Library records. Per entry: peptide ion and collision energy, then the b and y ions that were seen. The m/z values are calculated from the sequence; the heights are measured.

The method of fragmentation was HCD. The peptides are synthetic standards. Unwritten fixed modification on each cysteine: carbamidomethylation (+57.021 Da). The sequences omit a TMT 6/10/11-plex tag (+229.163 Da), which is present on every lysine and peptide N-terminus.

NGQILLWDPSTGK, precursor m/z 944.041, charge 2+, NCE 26
344.213	0.040 [b1]
376.276	0.040 [y1]
401.235	0.020 [b2]
433.297	0.050 [y2]
529.293	0.110 [b3]
534.345	0.030 [y3]
621.377	0.010 [y4]
642.377	0.160 [b4]
718.430	1.000 [y5]
755.461	0.190 [b5]
833.457	0.180 [y6]
868.545	0.240 [b6]
1019.536	0.170 [y7]
1054.625	0.110 [b7]
1132.620	0.100 [y8]
1169.652	0.590 [b8]
1245.704	0.090 [y9]
1353.736	0.010 [b10]
1358.788	0.030 [y10]
1543.868	0.020 [y12]

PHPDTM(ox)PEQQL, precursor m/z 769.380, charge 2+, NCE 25
260.160	0.140 [y2]
388.219	0.090 [y3]
462.726	0.160 [b6²⁺]
464.282	0.280 [b2]
575.774	0.220 [b8²⁺]
614.314	0.340 [y5]
639.803	0.430 [b9²⁺]
676.362	0.150 [b4]
703.832	1.000 [b10²⁺]
924.445	0.510 [b6]
1074.477	0.140 [y9]
1150.540	0.190 [b8]
1278.599	0.170 [b9]

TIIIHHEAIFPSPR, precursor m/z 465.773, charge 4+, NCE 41
175.119	0.280 [y1]
228.632	0.170 [y4²⁺]
272.172	0.240 [y2]
331.218	0.110 [b1]
359.204	0.270 [y3]
404.268	0.120 [b5²⁺]
444.302	0.290 [b2]
456.257	1.000 [y4]
472.798	0.290 [b6²⁺]
537.319	0.660 [b7²⁺]
557.386	0.520 [b3]
572.837	0.390 [b8²⁺]
603.325	0.110 [y5]
629.379	0.020 [b9²⁺]
670.470	0.730 [b4]
807.529	0.680 [b5]
916.489	0.010 [y8]

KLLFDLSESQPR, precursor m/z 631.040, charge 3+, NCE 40
175.119	0.120 [y1]
272.172	0.180 [y2]
294.218	0.310 [b1²⁺]
350.760	0.380 [b2²⁺]
400.230	0.030 [y3]
407.302	0.330 [b3²⁺]
480.836	0.100 [b4²⁺]
487.262	0.260 [y4]
538.349	1.000 [b5²⁺]
587.428	0.080 [b1]
594.891	0.160 [b6²⁺]
616.305	0.060 [y5]
638.407	0.180 [b7²⁺]
700.512	0.050 [b2]
702.929	0.130 [b8²⁺]
703.337	0.180 [y6]
746.445	0.070 [b9²⁺]
810.474	0.020 [b10²⁺]
813.596	0.030 [b3]
816.421	0.500 [y7]
859.000	0.040 [b11²⁺]
931.448	0.170 [y8]
960.665	0.020 [b4]
1075.692	0.070 [b5]
1078.516	0.240 [y9]
1188.776	0.010 [b6]
1191.600	0.140 [y10]
1304.684	0.120 [y11]

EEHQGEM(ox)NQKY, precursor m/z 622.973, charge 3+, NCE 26
313.161	0.060 [b3²⁺]
359.213	0.060 [b1]
377.190	0.360 [b4²⁺]
405.701	0.210 [b5²⁺]
464.742	0.070 [y5²⁺]
470.222	0.430 [b6²⁺]
488.255	0.160 [b2]
539.339	0.550 [y2]
543.740	0.300 [b7²⁺]
557.774	0.040 [y7²⁺]
600.761	0.240 [b8²⁺]
621.803	0.230 [y8²⁺]
625.314	1.000 [b3]
664.791	0.220 [b9²⁺]
667.398	0.270 [y3]
690.332	0.020 [y9²⁺]
753.373	0.210 [b4]
754.854	0.030 [y10²⁺]
781.441	0.410 [y4]
810.394	0.040 [b5]
928.476	0.140 [y5]
939.437	0.150 [b6]
1057.519	0.040 [y6]
1114.540	0.180 [y7]

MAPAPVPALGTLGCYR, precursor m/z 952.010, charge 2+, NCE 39
175.119	0.130 [y1]
361.211	1.000 [b1]
432.248	0.820 [b2]
529.301	0.120 [b3]
554.284	0.050 [y10²⁺]
555.234	0.060 [y4]
600.338	0.300 [b4]
668.318	0.060 [y5]
796.459	0.180 [b6]
826.388	0.070 [y7]
939.472	0.040 [y8]
1107.562	0.330 [y10]
1303.683	0.230 [y12]
1374.720	0.060 [y13]
1471.773	0.370 [y14]
1542.810	0.110 [y15]

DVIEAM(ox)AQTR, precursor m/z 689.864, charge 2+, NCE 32
175.119	0.500 [y1]
345.197	1.000 [b1]
444.266	0.750 [b2]
557.350	0.500 [b3]
686.392	0.750 [b4]
757.429	0.500 [b5]

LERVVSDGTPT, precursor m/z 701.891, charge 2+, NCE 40
217.118	1.000 [y2]
318.166	0.020 [y3]
343.254	0.090 [b1]
413.771	0.020 [b5²⁺]
457.287	0.040 [b6²⁺]
472.297	0.110 [b2]
514.801	0.810 [b7²⁺]
543.311	0.170 [b8²⁺]
593.835	0.090 [b9²⁺]
628.398	0.070 [b3]
642.361	0.020 [b10²⁺]
727.466	0.030 [b4]
826.535	0.020 [b5]
913.567	0.010 [b6]
931.484	0.020 [y9]
1028.594	0.330 [b7]
1085.615	0.090 [b8]
1186.663	0.060 [b9]

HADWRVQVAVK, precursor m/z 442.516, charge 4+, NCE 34
184.118	0.060 [b1²⁺]
219.637	0.010 [b2²⁺]
238.176	0.020 [y2²⁺]
277.150	0.100 [b3²⁺]
299.163	0.020 [b5³⁺]
332.186	0.010 [b6³⁺]
367.229	0.160 [b1]
374.872	0.550 [b7³⁺]
376.276	1.000 [y1]
407.895	0.040 [b8³⁺]
448.240	0.110 [b5²⁺]
475.344	0.710 [y2]
497.775	0.100 [b6²⁺]
514.843	0.020 [y7²⁺]
546.381	0.250 [y3]
553.293	0.310 [b3]
561.804	1.000 [b7²⁺]
607.882	0.130 [y8²⁺]
611.338	0.400 [b8²⁺]
645.450	0.020 [y4]
646.857	0.290 [b9²⁺]
665.396	0.050 [y9²⁺]
700.914	0.010 [y10²⁺]

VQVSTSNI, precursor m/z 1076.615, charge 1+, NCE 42
246.145	0.010 [y2]
329.239	0.910 [b1]
457.297	1.000 [b2]
556.366	0.170 [b3]
643.398	0.120 [b4]
744.445	0.020 [b5]

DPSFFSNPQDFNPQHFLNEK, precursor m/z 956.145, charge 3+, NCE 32
345.197	0.579 [b1]
376.276	0.368 [y1]
505.318	0.158 [y2]
508.790	0.421 [y6²⁺]
529.282	0.053 [b3]
619.361	0.368 [y3]
621.346	0.842 [y8²⁺]
676.350	0.211 [b4]
678.367	0.158 [y9²⁺]
732.445	0.526 [y4]
751.901	0.263 [y10²⁺]
809.415	0.105 [y11²⁺]
823.419	0.263 [b5]
879.514	0.684 [y5]
910.451	0.211 [b6]
921.970	0.316 [y13²⁺]
994.460	0.158 [b15²⁺]
1016.573	0.526 [y6]
1024.494	1.000 [b7]
1067.995	0.158 [b16²⁺]
1096.042	0.053 [y16²⁺]
1124.537	0.053 [b17²⁺]
1144.631	0.105 [y7]
1241.684	0.579 [y8]
1249.605	0.105 [b9]
1261.619	0.211 [y19²⁺]
1364.632	0.316 [b10]
1502.795	0.053 [y10]
1511.700	0.105 [b11]
1625.743	0.316 [b12]

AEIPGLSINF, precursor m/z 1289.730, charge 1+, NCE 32
280.129	0.030 [y2]
301.207	0.090 [b1]
430.250	0.990 [b2]
543.334	1.000 [b3]
640.387	0.070 [b4]
697.408	0.200 [b5]
747.404	0.460 [y7]
810.492	0.270 [b6]
860.488	0.040 [y8]
897.524	0.280 [b7]
1010.608	0.100 [b8]
1124.651	0.110 [b9]